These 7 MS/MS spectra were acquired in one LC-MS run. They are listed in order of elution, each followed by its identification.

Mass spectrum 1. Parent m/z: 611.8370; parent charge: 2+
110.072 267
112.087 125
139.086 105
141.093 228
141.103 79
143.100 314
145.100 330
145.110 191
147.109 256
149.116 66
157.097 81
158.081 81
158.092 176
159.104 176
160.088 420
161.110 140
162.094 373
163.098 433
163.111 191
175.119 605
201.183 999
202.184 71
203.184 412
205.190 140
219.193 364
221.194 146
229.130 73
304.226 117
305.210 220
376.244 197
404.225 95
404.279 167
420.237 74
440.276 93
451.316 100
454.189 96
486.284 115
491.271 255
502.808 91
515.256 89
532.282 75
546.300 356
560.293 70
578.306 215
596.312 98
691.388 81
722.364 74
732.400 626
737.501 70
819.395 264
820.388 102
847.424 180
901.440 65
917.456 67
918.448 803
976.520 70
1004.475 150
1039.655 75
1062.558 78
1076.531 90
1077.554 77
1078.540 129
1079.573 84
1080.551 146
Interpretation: (itraq8)-ADSIQGTAR (confidence 99%)
Elemental formula: C43[13C]7H87N16[15N]O18
Theoretical neutral mass: 1221.6620 Da
Share of listed intensity explained: 24%
Bond coverage: 6 of 8
Peak annotations:
* 175.119 = y1
* 404.225 = y4
* 532.282 = y5
* 732.400 = y7
* 847.424 = y8
* 376.244 = b1
* 491.271 = b2
* 578.306 = b3
* 691.388 = b4
* 158.092 = y1-NH3
* 229.130 = y2-NH3
* 515.256 = y5-NH3
* 560.293 = b3-H2O
* 112.087 = R-NH3 immonium
* 305.210 = whole tag

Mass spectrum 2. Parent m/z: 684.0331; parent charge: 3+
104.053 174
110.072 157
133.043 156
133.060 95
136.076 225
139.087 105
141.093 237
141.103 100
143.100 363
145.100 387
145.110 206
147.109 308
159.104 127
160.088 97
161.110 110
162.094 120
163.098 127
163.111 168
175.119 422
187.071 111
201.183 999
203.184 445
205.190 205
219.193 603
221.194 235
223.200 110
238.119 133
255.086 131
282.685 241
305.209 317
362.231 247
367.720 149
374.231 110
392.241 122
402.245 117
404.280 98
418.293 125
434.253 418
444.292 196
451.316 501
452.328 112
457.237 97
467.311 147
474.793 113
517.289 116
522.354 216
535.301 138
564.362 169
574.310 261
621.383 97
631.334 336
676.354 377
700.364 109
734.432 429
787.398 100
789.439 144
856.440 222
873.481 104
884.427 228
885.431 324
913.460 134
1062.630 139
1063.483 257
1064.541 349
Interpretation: (itraq8)-EGGQLPPGHSVQDGVLR (confidence 90%)
Elemental formula: C81[13C]7H144N27[15N]O28
Theoretical neutral mass: 2049.0910 Da
Share of listed intensity explained: 15%
Bond coverage: 6 of 16
Protein's organism: Homo sapiens
Peak annotations:
* 175.119 = y1
* 444.292 = y4
* 873.481 = y8
* 631.334 = y12^2+
* 434.253 = b1
* 676.354 = b4
* 789.439 = b5
* 110.072 = H immonium

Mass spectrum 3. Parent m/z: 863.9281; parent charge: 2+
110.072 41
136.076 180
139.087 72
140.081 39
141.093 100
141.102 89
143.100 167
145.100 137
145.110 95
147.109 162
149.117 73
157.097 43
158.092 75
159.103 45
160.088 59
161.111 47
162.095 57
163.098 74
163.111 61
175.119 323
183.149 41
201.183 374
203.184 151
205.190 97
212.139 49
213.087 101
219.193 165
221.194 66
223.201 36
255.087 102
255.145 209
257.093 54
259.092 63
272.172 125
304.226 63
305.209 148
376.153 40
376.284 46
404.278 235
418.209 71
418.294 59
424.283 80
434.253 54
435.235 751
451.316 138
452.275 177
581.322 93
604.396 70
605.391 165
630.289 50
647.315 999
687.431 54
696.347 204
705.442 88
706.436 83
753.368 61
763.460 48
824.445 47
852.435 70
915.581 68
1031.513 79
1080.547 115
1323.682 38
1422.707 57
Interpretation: (itraq8)-FEDGVLDPDYPR (confidence 99%)
Elemental formula: C71[13C]7H115N18[15N]O25
Theoretical neutral mass: 1725.8517 Da
Share of listed intensity explained: 51%
Bond coverage: 9 of 11
Protein's organism: Homo sapiens
Peak annotations:
* 175.119 = y1
* 272.172 = y2
* 435.235 = y3
* 647.315 = y5
* 1031.513 = y9
* 452.275 = b1
* 581.322 = b2
* 696.347 = b3
* 753.368 = b4
* 852.435 = b5
* 1080.547 = b7
* 158.092 = y1-NH3
* 255.145 = y2-NH3
* 418.209 = y3-NH3
* 630.289 = y5-NH3
* 424.283 = a1
* 824.445 = a5
* 157.097 = int. GV
* 213.087 = int. DP
* 136.076 = Y immonium
* 305.209 = whole tag

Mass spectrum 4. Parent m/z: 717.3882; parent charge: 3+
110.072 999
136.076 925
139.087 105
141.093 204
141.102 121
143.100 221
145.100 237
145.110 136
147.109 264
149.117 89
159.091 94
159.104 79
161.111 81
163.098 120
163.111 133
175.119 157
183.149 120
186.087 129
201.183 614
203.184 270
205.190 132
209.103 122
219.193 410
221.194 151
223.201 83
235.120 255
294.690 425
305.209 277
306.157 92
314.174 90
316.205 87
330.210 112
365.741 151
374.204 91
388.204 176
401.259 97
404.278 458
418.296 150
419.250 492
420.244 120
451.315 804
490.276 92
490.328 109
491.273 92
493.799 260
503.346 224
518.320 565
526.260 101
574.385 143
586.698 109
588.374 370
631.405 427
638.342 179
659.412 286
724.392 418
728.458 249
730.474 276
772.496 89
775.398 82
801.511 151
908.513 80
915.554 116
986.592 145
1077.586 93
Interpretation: (itraq8)-EGFHFEETLTGFK(itraq8) (confidence 90%)
Elemental formula: C86[13C]14H148N22[15N]2O28
Theoretical neutral mass: 2149.1305 Da
Share of listed intensity explained: 19%
Bond coverage: 5 of 12
Protein's organism: Homo sapiens
Peak annotations:
* 451.315 = y1
* 491.273 = b2
* 638.342 = b3
* 775.398 = b4
* 388.204 = b4^2+
* 526.260 = b6^2+
* 110.072 = H immonium
* 305.209 = whole tag

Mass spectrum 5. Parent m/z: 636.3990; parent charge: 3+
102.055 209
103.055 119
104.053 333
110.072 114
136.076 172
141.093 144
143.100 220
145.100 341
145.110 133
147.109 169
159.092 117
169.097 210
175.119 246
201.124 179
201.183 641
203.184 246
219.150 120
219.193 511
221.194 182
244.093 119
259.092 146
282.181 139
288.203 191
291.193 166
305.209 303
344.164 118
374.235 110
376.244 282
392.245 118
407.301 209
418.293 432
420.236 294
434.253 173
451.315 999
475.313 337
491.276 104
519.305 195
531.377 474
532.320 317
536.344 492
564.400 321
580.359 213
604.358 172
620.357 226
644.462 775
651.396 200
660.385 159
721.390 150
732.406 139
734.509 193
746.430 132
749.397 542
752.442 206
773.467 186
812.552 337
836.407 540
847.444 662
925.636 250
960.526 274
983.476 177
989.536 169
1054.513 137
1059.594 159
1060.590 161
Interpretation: (itraq8)-ILIPALMVTAEK(itraq8) (confidence 99%)
Elemental formula: C74[13C]14H155N19[15N]2O22S
Theoretical neutral mass: 1906.1787 Da
Share of listed intensity explained: 29%
Bond coverage: 9 of 11
Protein's organism: Homo sapiens
Peak annotations:
* 451.315 = y1
* 580.359 = y2
* 651.396 = y3
* 752.442 = y4
* 418.293 = b1
* 531.377 = b2
* 644.462 = b3
* 812.552 = b5
* 925.636 = b6
* 282.181 = int. IPA
* 102.055 = E immonium
* 104.053 = M immonium
* 305.209 = whole tag

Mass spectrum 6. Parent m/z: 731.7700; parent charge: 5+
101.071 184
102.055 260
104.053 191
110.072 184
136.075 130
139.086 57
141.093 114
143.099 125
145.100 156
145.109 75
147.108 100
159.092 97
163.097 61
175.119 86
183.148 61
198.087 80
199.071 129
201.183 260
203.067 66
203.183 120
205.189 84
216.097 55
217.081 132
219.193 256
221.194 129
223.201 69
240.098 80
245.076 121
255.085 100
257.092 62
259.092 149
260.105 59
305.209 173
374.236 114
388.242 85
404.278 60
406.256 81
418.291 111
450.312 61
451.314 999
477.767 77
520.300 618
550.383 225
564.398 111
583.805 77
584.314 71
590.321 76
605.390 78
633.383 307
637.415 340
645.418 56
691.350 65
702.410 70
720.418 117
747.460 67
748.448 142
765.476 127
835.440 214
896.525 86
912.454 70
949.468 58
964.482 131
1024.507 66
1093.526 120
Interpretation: (itraq8)-TNISDEESEQATEMLVHNAQNLMQSVK(itraq8) (confidence 90%)
Elemental formula: C138[13C]14H252N42[15N]2O55S2
Theoretical neutral mass: 3653.8126 Da
Share of listed intensity explained: 62%
Bond coverage: 11 of 26
Protein's organism: Homo sapiens
Peak annotations:
* 451.314 = y1
* 550.383 = y2
* 637.415 = y3
* 765.476 = y4
* 406.256 = b1
* 520.300 = b2
* 633.383 = b3
* 720.418 = b4
* 835.440 = b5
* 964.482 = b6
* 1093.526 = b7
* 747.460 = y4-H2O
* 748.448 = y4-NH3
* 374.236 = y4-H2O^2+
* 702.410 = b4-H2O
* 605.390 = a3
* 198.087 = int. QS-H2O
* 199.071 = int. ES-H2O
* 203.067 = int. SD
* 216.097 = int. QS
* 217.081 = int. ES
* 245.076 = int. DE
* 259.092 = int. EE
* 260.105 = int. MQ
* 101.071 = Q immonium
* 102.055 = E immonium
* 104.053 = M immonium
* 110.072 = H immonium
* 305.209 = whole tag

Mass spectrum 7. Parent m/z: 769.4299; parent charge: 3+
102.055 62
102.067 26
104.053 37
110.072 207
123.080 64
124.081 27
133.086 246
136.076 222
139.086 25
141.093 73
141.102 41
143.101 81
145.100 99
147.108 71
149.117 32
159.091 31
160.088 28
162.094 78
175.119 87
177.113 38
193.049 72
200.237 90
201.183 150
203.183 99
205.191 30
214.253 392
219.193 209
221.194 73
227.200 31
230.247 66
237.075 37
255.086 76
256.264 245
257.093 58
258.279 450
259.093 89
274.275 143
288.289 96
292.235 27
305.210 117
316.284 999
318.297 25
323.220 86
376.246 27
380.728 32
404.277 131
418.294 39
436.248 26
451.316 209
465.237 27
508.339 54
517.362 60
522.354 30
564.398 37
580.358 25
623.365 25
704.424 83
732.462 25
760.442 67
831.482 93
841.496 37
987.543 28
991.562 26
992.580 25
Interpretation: (itraq8)-VLNEAVGALMYHTITLTR (confidence 90%)
Elemental formula: C96[13C]7H172N27[15N]O29S
Theoretical neutral mass: 2305.2771 Da
Share of listed intensity explained: 19%
Bond coverage: 7 of 17
Protein's organism: Homo sapiens
Peak annotations:
* 175.119 = y1
* 704.424 = y6
* 841.496 = y7
* 404.277 = b1
* 517.362 = b2
* 760.442 = b4
* 831.482 = b5
* 987.543 = y8-NH3
* 102.055 = E immonium
* 104.053 = M immonium
* 110.072 = H immonium
* 136.076 = Y immonium
* 305.210 = whole tag

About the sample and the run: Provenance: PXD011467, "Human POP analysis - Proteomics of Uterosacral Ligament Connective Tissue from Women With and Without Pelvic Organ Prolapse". The sample was taken from Homo sapiens. Sample conditions: material: uterosacral ligament connective tissue. Digestion of the proteins employed trypsin. The spectra were recorded on Q Exactive.